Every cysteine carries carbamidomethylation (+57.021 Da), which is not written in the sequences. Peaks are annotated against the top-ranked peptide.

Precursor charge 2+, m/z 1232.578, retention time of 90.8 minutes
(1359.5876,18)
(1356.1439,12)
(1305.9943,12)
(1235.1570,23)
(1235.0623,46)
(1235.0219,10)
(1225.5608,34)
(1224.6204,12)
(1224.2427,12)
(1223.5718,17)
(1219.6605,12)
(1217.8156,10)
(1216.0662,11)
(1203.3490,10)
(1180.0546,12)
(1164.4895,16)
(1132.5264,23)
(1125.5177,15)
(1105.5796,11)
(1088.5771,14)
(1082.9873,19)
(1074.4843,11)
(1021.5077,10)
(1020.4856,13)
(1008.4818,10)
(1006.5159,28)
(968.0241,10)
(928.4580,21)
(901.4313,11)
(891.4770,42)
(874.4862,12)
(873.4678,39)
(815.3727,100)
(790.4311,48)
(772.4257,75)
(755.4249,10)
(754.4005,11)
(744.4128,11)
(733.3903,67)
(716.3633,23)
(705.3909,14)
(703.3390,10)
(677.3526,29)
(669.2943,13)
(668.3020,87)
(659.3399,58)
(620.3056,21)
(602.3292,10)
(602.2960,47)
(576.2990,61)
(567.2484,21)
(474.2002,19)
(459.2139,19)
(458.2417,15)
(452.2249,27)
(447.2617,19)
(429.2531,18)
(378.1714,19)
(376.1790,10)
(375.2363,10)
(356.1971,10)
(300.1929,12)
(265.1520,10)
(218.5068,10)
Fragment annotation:
m/z 452.2249: y4
m/z 567.2484: y5 +D
m/z 668.3020: y6 +T
m/z 815.3727: y7 +F
m/z 928.4580: y8 +L
m/z 1359.5876: y12
m/z 1082.9873: y19^2+
m/z 1132.5264: y20^2+ +V
m/z 300.1929: b3 +SIV
m/z 447.2617: b4 +F
m/z 576.2990: b5 +E
m/z 677.3526: b6 +T
m/z 790.4311: b7 +L
m/z 891.4770: b8 +T
m/z 1006.5159: b9 +D
m/z 1105.5796: b10 +V
m/z 378.1714: y3-NH3
m/z 1074.4843: y19-NH3^2+
m/z 1180.0546: y21-H2O^2+
m/z 429.2531: b4-H2O
m/z 659.3399: b6-H2O
m/z 772.4257: b7-H2O
m/z 873.4678: b8-H2O
m/z 1223.5718: p-H2O^2+
Possible sequences:
#1 SIVFETLTDVDNDSLFTDGYGR (99%)
PTMs: none | Chemical formula: C108H162N26O40 | Calculated monoisotopic mass: 2463.1442 Da | Share of listed intensity explained: 55% | Backbone bonds with an ion: 14 of 21 | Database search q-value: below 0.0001

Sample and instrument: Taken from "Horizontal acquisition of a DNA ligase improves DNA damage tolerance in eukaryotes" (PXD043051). The sample material stems from Adineta vaga. Sample details: material: whole animal soluble protein extract. Peptides were produced with trypsin as the protease. Spectra from timsTOF Pro.